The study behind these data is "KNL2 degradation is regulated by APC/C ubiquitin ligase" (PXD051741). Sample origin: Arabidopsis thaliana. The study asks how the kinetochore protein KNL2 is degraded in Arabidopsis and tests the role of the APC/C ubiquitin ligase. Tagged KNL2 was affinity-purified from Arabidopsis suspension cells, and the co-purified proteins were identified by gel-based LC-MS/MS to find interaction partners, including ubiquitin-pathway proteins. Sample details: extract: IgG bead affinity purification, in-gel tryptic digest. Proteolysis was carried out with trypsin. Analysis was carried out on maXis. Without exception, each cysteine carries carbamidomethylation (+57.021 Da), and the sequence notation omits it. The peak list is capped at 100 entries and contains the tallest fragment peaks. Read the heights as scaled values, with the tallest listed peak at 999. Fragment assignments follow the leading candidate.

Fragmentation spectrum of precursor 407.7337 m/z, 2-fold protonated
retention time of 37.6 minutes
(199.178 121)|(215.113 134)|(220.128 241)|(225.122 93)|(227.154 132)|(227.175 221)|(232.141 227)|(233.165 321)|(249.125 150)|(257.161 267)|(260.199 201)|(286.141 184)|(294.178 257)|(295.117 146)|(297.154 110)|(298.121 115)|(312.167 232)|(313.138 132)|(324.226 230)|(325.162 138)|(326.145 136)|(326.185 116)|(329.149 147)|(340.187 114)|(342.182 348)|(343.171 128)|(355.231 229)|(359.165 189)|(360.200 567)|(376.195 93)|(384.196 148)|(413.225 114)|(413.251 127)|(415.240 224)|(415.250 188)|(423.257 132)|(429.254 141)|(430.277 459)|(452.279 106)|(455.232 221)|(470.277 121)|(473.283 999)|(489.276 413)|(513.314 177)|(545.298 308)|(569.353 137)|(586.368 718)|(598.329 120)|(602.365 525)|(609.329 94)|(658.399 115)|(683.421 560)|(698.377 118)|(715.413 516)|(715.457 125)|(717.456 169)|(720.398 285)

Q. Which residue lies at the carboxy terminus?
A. R, that is, arginine.

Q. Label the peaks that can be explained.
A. y2-NH3 215.113, y2 232.141, int(PIL) 324.226, b3 342.182, y3-NH3 343.171, y3 360.200, y4 473.283, y5 586.368, y6 683.421

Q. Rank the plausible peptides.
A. MPILQGR
Reliability: very high, 98%
Competing matches: -